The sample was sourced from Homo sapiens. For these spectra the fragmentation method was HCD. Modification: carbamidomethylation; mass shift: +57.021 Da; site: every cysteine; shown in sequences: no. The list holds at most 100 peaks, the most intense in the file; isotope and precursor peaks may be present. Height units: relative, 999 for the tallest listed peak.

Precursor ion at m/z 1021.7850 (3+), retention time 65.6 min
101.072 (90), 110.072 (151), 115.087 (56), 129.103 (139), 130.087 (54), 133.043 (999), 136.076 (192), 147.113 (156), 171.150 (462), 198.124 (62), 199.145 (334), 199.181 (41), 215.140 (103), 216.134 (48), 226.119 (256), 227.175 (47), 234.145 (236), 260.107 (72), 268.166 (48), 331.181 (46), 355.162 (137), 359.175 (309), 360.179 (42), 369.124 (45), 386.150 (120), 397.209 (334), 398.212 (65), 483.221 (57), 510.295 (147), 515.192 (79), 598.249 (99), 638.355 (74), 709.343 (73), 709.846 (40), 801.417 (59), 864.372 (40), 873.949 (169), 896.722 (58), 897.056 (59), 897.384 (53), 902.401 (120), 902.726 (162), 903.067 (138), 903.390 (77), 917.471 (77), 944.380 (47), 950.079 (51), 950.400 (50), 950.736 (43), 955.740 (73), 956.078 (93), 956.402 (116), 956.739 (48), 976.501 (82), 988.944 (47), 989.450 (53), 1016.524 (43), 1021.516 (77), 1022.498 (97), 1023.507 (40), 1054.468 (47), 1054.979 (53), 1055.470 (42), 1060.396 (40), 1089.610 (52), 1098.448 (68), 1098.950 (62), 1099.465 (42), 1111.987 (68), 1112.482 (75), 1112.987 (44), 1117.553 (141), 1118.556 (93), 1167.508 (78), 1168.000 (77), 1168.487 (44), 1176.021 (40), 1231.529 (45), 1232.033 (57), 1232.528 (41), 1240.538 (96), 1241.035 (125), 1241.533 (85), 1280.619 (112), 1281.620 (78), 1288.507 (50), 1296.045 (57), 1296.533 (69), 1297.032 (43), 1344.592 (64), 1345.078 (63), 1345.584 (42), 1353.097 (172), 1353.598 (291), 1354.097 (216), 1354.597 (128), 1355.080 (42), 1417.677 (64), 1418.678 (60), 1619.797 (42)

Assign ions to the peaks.
  147.113 y1 +K
  234.145 y2 +S
  397.209 y3 +Y
  510.295 y4 +I
  638.355 y5 +Q
  801.417 y6 +Y
  1117.553 y9 +TNT
  1280.619 y10 +Y
  1417.677 y11 +H
  709.343 y11 2+
  988.944 y16 2+
  1054.468 y17 2+ +M
  1111.987 y18 2+ +D
  1176.021 y19 2+ +Q
  1240.538 y20 2+ +E
  1353.097 y22 2+ +PQ
  902.401 y22 3+
  955.740 y23 3+ +C
  199.145 b2 +VV
  359.175 b3 +C
  129.103 y1-H2O
  130.087 y1-NH3
  216.134 y2-H2O
  1167.508 y19-NH3 2+
  1231.529 y20-H2O 2+
  1296.045 y21-NH3 2+
  1344.592 y22-NH3 2+
  171.150 a2
  331.181 a3
  198.124 int(PQ-CO)
  226.119 int(PQ)
  260.107 int(VC)
  355.162 int(PQE)
  386.150 int(CPQ)
  483.221 int(PQEQ)
  515.192 int(CPQE)
  598.249 int(PQEQD)
  101.072 Imm-Q
  110.072 Imm-H
  133.043 Imm-C(cam)
  136.076 Imm-Y
  360.179 b3 M+1
  398.212 y3 M+1
  709.846 y11 2+ M+1
  956.078 y23 3+ M+1
  989.450 y16 2+ M+1
  1054.979 y17 2+ M+1
  1112.482 y18 2+ M+1
  1112.987 y18 2+ M+2
  1118.556 y9 M+1
  1168.000 y19-NH3 2+ M+1
  1232.033 y20-H2O 2+ M+1
  1232.528 y20-H2O 2+ M+2
  1241.035 y20 2+ M+1
  1241.533 y20 2+ M+2
  1281.620 y10 M+1
  1353.598 y22 2+ M+1
  1354.097 y22 2+ M+2
  1354.597 y22 2+ M+3
  1418.678 y11 M+1

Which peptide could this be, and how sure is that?
  VVCPQEQDMTDDLDHYTNTYQIYSK 0.99